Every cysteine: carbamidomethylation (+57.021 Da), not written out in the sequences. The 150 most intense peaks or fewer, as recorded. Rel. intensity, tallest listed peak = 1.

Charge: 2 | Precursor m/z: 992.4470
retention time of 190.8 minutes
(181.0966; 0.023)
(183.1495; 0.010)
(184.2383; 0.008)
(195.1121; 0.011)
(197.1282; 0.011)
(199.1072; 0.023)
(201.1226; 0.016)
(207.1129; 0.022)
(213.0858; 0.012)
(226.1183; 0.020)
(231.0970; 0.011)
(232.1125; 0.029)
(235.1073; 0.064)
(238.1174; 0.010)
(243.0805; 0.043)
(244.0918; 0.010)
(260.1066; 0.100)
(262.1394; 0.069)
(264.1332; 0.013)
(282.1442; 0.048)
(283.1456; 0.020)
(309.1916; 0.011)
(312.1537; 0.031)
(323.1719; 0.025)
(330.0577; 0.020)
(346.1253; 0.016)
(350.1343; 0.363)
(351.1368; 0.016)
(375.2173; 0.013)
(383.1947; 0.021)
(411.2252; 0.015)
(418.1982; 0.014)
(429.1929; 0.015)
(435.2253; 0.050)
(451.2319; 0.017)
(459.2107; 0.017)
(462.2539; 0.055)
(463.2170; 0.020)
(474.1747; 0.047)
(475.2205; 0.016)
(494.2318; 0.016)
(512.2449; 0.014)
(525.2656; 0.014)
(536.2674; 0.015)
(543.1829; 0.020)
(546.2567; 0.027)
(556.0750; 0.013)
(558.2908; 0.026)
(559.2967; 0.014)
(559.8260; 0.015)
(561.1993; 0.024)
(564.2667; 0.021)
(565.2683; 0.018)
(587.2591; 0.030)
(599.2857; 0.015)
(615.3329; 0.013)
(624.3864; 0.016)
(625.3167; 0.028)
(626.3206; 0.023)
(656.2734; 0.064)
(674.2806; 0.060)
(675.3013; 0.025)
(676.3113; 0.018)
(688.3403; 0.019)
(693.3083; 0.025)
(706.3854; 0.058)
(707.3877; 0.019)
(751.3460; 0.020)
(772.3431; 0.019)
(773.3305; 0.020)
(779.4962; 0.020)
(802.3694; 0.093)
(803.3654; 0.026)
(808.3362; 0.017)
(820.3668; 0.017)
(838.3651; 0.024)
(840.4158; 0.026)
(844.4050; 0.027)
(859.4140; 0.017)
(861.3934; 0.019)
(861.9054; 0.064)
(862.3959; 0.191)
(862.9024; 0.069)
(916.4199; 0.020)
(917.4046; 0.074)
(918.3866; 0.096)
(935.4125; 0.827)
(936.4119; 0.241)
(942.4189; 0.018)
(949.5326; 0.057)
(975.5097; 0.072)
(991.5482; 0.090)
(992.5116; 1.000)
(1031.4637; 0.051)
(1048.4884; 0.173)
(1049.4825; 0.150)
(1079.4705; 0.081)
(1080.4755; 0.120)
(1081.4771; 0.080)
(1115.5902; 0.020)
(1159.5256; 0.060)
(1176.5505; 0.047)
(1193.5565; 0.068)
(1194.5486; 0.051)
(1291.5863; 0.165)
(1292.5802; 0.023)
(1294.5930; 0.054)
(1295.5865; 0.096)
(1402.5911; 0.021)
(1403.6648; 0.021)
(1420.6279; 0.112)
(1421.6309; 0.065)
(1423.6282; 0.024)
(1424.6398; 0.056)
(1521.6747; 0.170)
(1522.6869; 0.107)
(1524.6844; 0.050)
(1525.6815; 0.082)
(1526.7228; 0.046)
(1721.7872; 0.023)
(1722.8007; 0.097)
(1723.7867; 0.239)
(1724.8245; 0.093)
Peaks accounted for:
ion	m/z
internal SL	201.12
a2	207.11
internal TE-18	213.09
internal TE	231.10
b2	235.11
internal DQ	244.09
y2	262.14
internal TED	346.13
b3	350.13
b3 M+1	351.14
y3	375.22
a4	435.23
y8-18^2	459.21
y4	462.25
b4	463.22
a5	536.27
b5-18	546.26
internal PSCES	561.20
b5	564.27
internal PSCESL	674.28
b6-18	675.30
b6	693.31
b7	808.34
y7	838.37
y8-18	917.40
b8-18	918.39
y8	935.41
y8 M+1	936.41
b9-18	1031.46
y9	1048.49
y9 M+1	1049.48
y10-17	1159.53
y10	1176.55
y11	1291.59
y11 M+1	1292.58
y12	1420.63
y12 M+1	1421.63
y13	1521.67
y13 M+1	1522.69
Best candidate: YADLTEDQLPSCESLKD
Match confidence: confident, 99%
Other possibilities: -
Mods: only the fixed ones | Molecular formula: C83H130N20O34S | Bond coverage: 12 of 16 | Organism: Homo sapiens | Order not shown by the fragments: Y1-A2, S11-E13, K16-D17

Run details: Species: Homo sapiens. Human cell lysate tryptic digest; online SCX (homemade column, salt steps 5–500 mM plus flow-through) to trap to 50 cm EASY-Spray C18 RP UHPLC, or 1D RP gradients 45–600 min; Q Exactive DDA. Recorded for this sample: material: cell lysate tryptic digest; method: 1D RP UHPLC-MS/MS, 480 min gradient. Note that fragmentation was by HCD.